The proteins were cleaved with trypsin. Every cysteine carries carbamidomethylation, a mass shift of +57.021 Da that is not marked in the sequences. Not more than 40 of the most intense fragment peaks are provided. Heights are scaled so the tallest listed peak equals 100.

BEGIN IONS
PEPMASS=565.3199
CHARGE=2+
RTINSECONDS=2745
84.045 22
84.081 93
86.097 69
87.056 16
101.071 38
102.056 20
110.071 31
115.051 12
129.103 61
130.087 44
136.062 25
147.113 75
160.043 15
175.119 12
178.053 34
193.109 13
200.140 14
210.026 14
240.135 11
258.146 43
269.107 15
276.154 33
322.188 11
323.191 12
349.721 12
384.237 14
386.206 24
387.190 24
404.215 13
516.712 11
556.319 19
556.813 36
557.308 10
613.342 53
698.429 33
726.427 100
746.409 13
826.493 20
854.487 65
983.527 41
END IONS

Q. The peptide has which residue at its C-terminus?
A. Lysine, symbol K.

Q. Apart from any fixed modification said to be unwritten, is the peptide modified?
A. Nope.

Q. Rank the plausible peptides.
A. {"NLRTGAIQEK": "99%"}

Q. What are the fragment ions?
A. 84.045 -> imm E-H2O; 84.081 -> imm K-NH3; 86.097 -> imm L/I; 87.056 -> a1; 101.071 -> imm Q; 102.056 -> imm E; 129.103 -> y1-H2O; 130.087 -> y1-NH3; 147.113 -> y1; 200.140 -> a2; 258.146 -> y2-H2O; 276.154 -> y2; 384.237 -> b3; 386.206 -> y3-H2O; 387.190 -> y3-NH3; 404.215 -> y3; 556.319 -> parent-H2O^2; 556.813 -> parent-NH3^2; 613.342 -> b6; 698.429 -> a7; 726.427 -> b7; 746.409 -> y7; 826.493 -> a8; 854.487 -> b8; 983.527 -> b9

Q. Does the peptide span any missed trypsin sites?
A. Cleavage did not occur after R3; the total is 1.

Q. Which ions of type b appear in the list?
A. b3, b6, b7, b8 and b9.

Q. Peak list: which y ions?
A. y1, y2, y3 and y7.